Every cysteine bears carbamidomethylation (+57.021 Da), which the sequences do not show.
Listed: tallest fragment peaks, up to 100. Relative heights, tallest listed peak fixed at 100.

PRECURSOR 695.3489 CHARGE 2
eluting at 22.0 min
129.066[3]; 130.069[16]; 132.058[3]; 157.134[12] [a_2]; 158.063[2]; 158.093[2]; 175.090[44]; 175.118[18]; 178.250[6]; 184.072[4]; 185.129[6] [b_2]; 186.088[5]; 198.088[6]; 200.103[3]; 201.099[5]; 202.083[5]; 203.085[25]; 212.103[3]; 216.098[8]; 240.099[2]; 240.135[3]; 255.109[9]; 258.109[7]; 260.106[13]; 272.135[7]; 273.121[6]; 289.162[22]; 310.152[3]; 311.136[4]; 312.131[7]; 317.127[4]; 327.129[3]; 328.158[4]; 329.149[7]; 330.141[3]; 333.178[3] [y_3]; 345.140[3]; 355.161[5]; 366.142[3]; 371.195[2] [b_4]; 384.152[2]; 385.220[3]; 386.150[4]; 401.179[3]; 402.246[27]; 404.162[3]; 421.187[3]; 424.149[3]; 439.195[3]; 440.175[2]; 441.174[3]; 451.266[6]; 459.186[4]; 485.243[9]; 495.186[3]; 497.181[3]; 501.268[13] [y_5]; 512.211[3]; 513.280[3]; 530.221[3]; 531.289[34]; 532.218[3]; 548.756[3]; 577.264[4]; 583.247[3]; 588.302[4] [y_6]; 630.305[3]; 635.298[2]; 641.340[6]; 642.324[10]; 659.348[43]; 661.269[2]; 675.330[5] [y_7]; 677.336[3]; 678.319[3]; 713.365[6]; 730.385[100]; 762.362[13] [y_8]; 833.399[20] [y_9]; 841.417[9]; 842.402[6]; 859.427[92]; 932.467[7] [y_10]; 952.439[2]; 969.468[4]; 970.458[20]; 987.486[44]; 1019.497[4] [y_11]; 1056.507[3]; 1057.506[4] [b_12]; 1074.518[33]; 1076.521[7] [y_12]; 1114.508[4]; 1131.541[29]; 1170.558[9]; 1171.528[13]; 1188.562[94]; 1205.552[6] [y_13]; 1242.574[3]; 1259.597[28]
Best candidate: ALEGSVASSSPAADK (99%)
Calculated mass: 1388.6783 Da
Mass error: +3.5 ppm
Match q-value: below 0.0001
Measured neutral mass: 1388.683 Da
Order not fixed by the main ion series: A1-L2, P11-A12, A13-K15

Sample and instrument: The biological material was derived from Moorella thermoacetica ATCC 39073. Sample details: strain: ATCC 39073. Protein cleavage by trypsin. Note that the data were acquired on Orbitrap Fusion Lumos with HCD fragmentation.